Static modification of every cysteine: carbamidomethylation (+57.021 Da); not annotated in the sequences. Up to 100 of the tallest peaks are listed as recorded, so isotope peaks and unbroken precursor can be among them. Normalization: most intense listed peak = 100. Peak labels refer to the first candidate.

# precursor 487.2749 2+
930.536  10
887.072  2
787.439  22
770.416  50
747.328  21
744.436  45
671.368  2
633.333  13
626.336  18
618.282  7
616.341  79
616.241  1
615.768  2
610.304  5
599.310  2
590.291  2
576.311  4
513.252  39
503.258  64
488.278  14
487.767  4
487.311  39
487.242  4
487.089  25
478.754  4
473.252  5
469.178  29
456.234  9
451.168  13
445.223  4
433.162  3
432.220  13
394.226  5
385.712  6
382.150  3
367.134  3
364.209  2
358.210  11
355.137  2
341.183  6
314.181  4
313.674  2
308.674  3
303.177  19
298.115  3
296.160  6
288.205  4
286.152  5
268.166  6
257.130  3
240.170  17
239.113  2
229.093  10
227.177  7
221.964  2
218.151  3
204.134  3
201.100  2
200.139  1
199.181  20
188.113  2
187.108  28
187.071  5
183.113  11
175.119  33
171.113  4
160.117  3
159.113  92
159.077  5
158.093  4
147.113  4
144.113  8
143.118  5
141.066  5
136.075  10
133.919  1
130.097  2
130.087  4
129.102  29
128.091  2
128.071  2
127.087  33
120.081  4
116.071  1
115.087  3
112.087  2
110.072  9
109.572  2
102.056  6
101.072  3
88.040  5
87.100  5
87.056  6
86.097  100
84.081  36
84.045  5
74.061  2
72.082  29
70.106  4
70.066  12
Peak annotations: 175.119 = y_1; 303.177 = y_2; 432.220 = y_3; 503.258 = y_4; 616.341 = y_5; 308.674 = y_5++; 787.439 = y_6; 394.226 = y_6++; 187.108 = b_2; 358.210 = b_3; 671.368 = b_6; 158.093 = y_1-NH3; 286.152 = y_2-NH3; 599.310 = y_5-NH3; 770.416 = y_6-NH3; 385.712 = y_6-NH3++; 341.183 = b_3-NH3; 159.113 = a_2; 72.082 = imm. V; 84.045 = imm. E-H2O; 86.097 = imm. L/I; 101.072 = imm. Q; 102.056 = imm. E; 112.087 = imm. R-NH3; 87.100 = imm. L/I isotope; 160.117 = a_2 isotope; 188.113 = b_2 isotope
Interpretation: SVK[+43.0058]LAEQR, fairly confident, 90%
Modified residues: carbamylation on K3
Monoisotopic mass: 972.5352 Da
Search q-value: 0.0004
Protein: Aromatic-amino-acid aminotransferase (phhC, P43336)
Species: Pseudomonas aeruginosa
Precursor neutral mass: 972.535 Da

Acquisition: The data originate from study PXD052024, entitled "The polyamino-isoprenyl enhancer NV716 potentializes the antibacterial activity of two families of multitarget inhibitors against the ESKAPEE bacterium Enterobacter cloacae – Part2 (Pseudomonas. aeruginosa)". The sample material stems from Pseudomonas aeruginosa BWHPSA046. Sample conditions: strain: PAO1; material: total cell lysate; extract: streptavidin enrichment of desthiobiotin-clicked proteins. Proteolytic enzyme: trypsin. Recorded on Q Exactive Plus. The peak lists were processed by MaxQuant, which moves fragments of known charge to their 1+ m/z.